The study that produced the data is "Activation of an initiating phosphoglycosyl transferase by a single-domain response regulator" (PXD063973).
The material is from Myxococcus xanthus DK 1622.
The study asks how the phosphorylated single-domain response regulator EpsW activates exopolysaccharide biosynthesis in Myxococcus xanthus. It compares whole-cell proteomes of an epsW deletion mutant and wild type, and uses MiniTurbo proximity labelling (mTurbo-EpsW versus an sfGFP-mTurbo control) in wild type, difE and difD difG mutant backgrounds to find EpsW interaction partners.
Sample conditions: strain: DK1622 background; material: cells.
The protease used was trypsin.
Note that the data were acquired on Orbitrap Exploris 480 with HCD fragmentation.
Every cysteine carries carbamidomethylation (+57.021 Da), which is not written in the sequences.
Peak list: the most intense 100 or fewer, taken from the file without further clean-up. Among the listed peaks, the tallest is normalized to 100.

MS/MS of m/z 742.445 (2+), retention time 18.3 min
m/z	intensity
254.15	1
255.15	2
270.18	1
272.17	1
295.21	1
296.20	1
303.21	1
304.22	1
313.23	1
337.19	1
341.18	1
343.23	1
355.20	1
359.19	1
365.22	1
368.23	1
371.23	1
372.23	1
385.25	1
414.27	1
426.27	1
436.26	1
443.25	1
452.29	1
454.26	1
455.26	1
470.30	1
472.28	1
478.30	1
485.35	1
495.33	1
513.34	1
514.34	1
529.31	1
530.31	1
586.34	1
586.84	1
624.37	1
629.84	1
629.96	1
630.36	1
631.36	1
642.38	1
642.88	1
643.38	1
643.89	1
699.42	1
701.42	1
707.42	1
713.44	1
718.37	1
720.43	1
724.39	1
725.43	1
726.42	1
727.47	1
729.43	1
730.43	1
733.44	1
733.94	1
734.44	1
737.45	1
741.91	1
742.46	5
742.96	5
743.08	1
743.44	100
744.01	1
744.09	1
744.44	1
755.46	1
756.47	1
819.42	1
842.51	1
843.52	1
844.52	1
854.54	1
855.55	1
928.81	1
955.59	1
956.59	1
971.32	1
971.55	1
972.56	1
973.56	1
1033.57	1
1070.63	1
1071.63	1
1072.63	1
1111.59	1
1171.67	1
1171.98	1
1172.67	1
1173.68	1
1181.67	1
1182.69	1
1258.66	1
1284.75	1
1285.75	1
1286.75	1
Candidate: AKLTVEIVTPEKR
Confidence: secure, 99%
Modified residues: none; Share of listed intensity explained: 12%; Bond coverage: 9 of 12; Protein match: ATP synthase epsilon chain (atpC, Q1CX38); Residues: 2-14; Organism: Myxococcus xanthus; Residues whose order the peaks leave open: A1-K2, P10-E11, K12-R13
Annotation: b3-H2O at 295.21; b3-NH3 at 296.20; y2 at 303.21; y2 13C at 304.22; b3 at 313.23; int PEK-H2O at 337.19; int KLT at 343.23; int PEK at 355.20; y6^2+ at 365.22; b4 at 414.27; int LTVE at 443.25; b9^2+ at 478.30; a5 at 485.35; b5-H2O at 495.33; b5 at 513.34; b5 13C at 514.34; y4 at 529.31; y4 13C at 530.31; y10^2+ at 586.34; y10^2+ 13C at 586.84; b6-H2O at 624.37; y5 at 630.36; y5 13C at 631.36; b6 at 642.38; y11^2+ at 642.88; a7 at 727.47; y6 at 729.43; y6 13C at 730.43; p-H2O^2+ at 733.44; p-H2O^2+ 13C at 733.94; p-H2O^2+ 13C2 at 734.44; b7-H2O at 737.45; b7 at 755.46; b7 13C at 756.47; y7 at 842.51; y7 13C at 843.52; y7 13C2 at 844.52; b8 at 854.54; b9 at 955.59; b9 13C at 956.59; y8 at 971.55; y8 13C at 972.56; y8 13C2 at 973.56; y9 at 1070.63; y9 13C at 1071.63; y9 13C2 at 1072.63; y10 at 1171.67; y10 13C at 1172.67; y10 13C2 at 1173.68; b11 at 1181.67; y11 at 1284.75; y11 13C at 1285.75; y11 13C2 at 1286.75